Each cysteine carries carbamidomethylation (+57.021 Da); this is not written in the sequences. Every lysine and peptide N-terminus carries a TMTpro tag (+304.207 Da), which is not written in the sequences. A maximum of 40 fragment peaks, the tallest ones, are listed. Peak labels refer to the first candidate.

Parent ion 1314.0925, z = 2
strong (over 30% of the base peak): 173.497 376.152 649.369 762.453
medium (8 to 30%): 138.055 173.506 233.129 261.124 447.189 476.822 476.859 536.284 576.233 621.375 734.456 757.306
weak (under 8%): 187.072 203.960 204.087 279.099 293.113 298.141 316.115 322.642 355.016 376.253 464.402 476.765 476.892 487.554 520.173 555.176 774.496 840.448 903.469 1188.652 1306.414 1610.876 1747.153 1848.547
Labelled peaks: 757.31 y(6), 376.25 b(1) +A, 536.28 b(2) +C, 649.37 b(3) +L, 762.45 b(4) +L, 293.11 y(2)-H2O, 621.38 a(3), 734.46 a(4), 316.12 int DAE, 376.15 int PYD, 447.19 int PYDA, 520.17 int NM(ox)EE, 576.23 int PYDAE
Candidate peptides:
1. ACLLPETVNM(ox)EEYPYDAEY - probable
PTMs: oxidation on M10
Calculated monoisotopic mass: 2626.1780 Da
Intensity explained: 48%
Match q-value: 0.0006
Taxon: Mus musculus
Neutral mass: 2626.170 Da
Order not shown by the fragments: P5-Y13, P14-Y19

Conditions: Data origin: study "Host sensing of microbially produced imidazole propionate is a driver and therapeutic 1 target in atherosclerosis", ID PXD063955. The sample under study is from Mus musculus. Proteins were cut into peptides with trypsin. The fragmentation method was HCD, and the measurements were made on Orbitrap Fusion.